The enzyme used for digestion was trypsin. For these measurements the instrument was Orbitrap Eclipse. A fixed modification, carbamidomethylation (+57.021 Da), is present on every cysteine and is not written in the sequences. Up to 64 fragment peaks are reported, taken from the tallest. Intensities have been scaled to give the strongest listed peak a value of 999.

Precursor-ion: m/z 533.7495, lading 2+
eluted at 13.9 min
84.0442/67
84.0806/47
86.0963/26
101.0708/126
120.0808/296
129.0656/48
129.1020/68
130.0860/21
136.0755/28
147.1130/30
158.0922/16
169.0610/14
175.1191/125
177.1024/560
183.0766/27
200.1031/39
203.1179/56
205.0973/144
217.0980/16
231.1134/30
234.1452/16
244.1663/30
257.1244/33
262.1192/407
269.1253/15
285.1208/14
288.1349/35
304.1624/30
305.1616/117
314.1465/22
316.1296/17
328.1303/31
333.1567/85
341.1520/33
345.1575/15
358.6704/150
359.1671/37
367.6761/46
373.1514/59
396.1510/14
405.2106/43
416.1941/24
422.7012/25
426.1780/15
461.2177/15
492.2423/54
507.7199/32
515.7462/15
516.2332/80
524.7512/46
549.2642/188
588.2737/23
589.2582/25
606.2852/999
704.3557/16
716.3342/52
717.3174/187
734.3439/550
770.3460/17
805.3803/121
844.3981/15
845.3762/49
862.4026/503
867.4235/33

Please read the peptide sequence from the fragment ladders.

Given a precursor m/z of 533.7495 and a charge of 2+, the neutral mass equals 1065.484 Da.

y ladder (C-terminus first), start = water + proton (19.018):
y1 175.1191: +156.1013 = R
y2 304.1624: +129.0433 = E
y3 405.2106: +101.0482 = T
y4 492.2423: +87.0317 = S
y5 549.2642: +57.0219 = G
y6 606.2852: +57.0210 = G
y7 734.3439: +128.0587 = Q
y8 805.3803: +71.0364 = A
y9 862.4026: +57.0223 = G
Taking the last y ion from MH+ leaves 204.09 = possibly F + G

b ions: N-terminus first, starting mass one proton (1.007):
b2 205.0973: +204.0900 = possibly F + G
b3 262.1192: +57.0219 = G
b4 333.1567: +71.0375 = A
b5 461.2177: +128.0610 = Q

These steps get as far as <204.0900>GAQGGSTER, leaving the gaps open.

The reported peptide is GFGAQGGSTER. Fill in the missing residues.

204.0900 = GF (calculated 204.090)
Whole peptide: calculated 1065.484 Da, measured 1065.484.

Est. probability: 99%
Peak labels:
175.1191 y_1
304.1624 y_2
405.2106 y_3
492.2423 y_4
549.2642 y_5
606.2852 y_6
734.3439 y_7
367.6761 y_7++
805.3803 y_8
862.4026 y_9
205.0973 b_2
262.1192 b_3
333.1567 b_4
461.2177 b_5
158.0922 y_1-NH3
588.2737 y_6-H2O
589.2582 y_6-NH3
716.3342 y_7-H2O
717.3174 y_7-NH3
358.6704 y_7-H2O++
844.3981 y_9-H2O
845.3762 y_9-NH3
422.7012 y_9-H2O++
177.1024 a_2
305.1616 a_4
129.0656 GA internal
200.1031 AQ internal
257.1244 GAQ internal
314.1465 GAQG internal
84.0442 Imm-E-H2O
101.0708 Imm-Q
120.0808 Imm-F